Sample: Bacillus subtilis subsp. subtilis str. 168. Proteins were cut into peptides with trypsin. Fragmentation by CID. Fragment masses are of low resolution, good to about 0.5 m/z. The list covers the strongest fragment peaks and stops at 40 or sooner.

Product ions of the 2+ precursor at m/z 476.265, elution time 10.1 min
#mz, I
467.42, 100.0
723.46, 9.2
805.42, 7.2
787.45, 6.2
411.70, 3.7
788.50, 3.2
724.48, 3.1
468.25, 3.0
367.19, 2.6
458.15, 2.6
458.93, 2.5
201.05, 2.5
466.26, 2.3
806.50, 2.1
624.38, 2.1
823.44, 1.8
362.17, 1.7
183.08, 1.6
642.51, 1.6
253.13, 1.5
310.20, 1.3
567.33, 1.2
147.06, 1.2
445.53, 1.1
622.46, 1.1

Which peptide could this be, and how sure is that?
EVTRVGYK 99%

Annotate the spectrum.
467.42 [p-H2O²⁺], 723.46 [y6], 787.45 [b7-H2O], 411.70 [y7²⁺], 724.48 [y6+i], 367.19 [y3], 201.05 [a2], 466.26 [y4], 624.38 [b6-H2O], 310.20 [y2], 567.33 [b5-H2O]

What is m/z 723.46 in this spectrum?
m/z 723.46 is labelled y6, which refers to the last 6 residues (TRVGYK), charge 1+.